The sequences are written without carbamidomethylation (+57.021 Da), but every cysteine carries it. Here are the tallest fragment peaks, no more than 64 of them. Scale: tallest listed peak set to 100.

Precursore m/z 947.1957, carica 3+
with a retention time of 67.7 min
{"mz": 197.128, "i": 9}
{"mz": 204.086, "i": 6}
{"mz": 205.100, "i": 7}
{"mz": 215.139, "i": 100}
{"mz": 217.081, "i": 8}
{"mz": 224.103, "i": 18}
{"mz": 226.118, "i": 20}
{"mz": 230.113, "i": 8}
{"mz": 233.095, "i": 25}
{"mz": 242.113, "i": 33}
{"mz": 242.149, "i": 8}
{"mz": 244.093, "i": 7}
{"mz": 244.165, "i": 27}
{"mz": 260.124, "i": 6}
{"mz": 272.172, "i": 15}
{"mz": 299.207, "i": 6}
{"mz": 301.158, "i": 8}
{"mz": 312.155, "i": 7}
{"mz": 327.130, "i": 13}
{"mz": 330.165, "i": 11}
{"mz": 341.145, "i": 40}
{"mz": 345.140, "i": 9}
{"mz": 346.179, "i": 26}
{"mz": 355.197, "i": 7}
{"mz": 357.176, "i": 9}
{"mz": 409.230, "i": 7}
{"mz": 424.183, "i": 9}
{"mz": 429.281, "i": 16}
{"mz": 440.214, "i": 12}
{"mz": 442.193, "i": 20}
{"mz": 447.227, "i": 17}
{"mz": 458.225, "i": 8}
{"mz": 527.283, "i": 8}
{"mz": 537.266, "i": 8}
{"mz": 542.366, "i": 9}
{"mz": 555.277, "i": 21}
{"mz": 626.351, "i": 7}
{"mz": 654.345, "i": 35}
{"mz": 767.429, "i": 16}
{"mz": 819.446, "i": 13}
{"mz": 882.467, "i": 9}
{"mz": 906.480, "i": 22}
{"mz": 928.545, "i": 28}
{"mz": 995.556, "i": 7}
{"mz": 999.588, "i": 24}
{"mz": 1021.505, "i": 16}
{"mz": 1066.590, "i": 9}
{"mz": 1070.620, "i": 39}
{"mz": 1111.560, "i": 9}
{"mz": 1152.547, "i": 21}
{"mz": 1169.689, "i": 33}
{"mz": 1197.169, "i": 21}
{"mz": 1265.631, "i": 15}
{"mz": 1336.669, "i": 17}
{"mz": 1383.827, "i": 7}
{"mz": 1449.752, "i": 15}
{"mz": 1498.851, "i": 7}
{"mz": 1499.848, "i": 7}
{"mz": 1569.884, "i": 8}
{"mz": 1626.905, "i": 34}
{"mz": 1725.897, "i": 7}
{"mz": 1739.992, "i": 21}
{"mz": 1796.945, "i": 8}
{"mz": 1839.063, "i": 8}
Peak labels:
y2 244.165
y4 429.281
y5 542.366
y9 928.545
y10 999.588
y11 1070.620
y12 1169.689
y14 1383.827
y15 1498.851
y16 1569.884
y17 1626.905
y18 1739.992
y19 1839.063
y24++ 1197.169
b2 215.139
b3 346.179
b4 447.227
b2-H2O 197.128
int MT-CO 205.100
int DT 217.081
int PQ 226.118
int MT 233.095
int IGA 242.149
int QD 244.093
int LGK 299.207
int DTL-H2O 312.155
int QDT-H2O 327.130
int DTL 330.165
int PQD 341.145
int QDT 345.140
int IGAD 357.176
int TPQD 442.193
int QDTL 458.225
int PQDTL 555.277
int PQDTLV 654.345
y15 iso1 1499.848
Best candidate: TLMTPQDTLVIGADTIVAAGSEILGKPK 99%
Formula: C125H215N31O41S
Precursor error: +8.5 ppm
Matched intensity: 67%
Order not shown by the fragments: T1-L2, P5-L9, T15-I16, G20-I23, G25-K26, P27-K28
Apparently also in the isolation window: GTTLGGDDGVAVAYILAIMDSPEIAHPR, 3+, precursor 947.15. Ions: b3 260.124, y2 272.172, y3 409.230, y7 819.446, y8 906.480, y9 1021.505, y10 1152.547, y11 1265.631, y12 1336.669, y13 1449.752, y15 1725.897, y16 1796.945

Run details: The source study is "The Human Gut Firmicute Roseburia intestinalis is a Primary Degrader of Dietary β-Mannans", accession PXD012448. Species of origin: Roseburia intestinalis L1-82. Sample details: strain: L1-82; genome: PRJNA30005; medium: YCFA with 0.5% glucose; time: mid-exponential phase. Protease for the digest: trypsin. The mass spectrometer used was Q Exactive, with HCD as the fragmentation method.